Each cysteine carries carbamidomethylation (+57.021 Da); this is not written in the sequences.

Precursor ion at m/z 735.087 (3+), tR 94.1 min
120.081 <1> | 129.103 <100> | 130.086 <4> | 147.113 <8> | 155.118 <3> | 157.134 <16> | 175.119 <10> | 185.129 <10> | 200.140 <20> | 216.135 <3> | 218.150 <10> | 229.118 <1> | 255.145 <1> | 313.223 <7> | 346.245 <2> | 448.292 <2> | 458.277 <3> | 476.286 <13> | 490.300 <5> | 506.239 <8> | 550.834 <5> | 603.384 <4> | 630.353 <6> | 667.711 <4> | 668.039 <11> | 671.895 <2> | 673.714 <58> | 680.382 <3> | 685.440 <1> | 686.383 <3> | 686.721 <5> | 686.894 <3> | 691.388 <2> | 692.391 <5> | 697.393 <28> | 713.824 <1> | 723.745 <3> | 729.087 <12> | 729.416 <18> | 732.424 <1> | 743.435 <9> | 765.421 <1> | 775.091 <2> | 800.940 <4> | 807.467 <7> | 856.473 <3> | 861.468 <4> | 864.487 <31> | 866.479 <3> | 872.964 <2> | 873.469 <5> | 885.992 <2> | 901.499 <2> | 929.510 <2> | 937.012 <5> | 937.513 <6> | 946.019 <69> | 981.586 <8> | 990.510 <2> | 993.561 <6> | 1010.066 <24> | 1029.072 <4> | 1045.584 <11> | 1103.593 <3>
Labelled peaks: 147.113: y1; 218.150: y2; 346.245: y3; 490.300: y5; 603.384: y6; 732.424: y7; 861.468: y8; 990.510: y9; 1103.593: y10; 630.353: y11++; 686.894: y12++; 743.435: y13++; 807.467: y14++; 864.487: y15++; 946.019: y16++; 1010.066: y17++; 673.714: y17+++; 1045.584: y18++; 697.393: y18+++; 185.129: b2; 313.223: b3; 476.286: b4; 550.834: b9++; 671.895: b11++; 800.940: b13++; 885.992: b15++; 929.510: b16++; 993.561: b17++; 1029.072: b18++; 129.103: y1-H2O; 130.086: y1-NH3; 200.140: y2-H2O; 937.012: y16-H2O++; 937.513: y16-NH3++; 458.277: b4-H2O; 157.134: a2; 448.292: a4; 729.087: p-H2O+++; 729.416: p-NH3+++; 216.135: internal SK
Putative peptide: LAKYNQLLRIEEELGSKAK
ID confidence: 0.99
Formula: C98H167N27O30; Calculated monoisotopic mass: 2202.2372 Da; Intensity explained: 86%; Protein: Alpha-enolase (ENO1, P06733); Protein positions: 404-422; Neutral mass: 2202.239 Da

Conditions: The sample was obtained from Homo sapiens. Conditions of this sample: strain: K562; material: cytoplasmic fraction; extract: total protein; method: nanoLC-MS/MS Q Exactive Plus, data-dependent; fraction: unfractionated. Protease: trypsin. Fragmentation: HCD.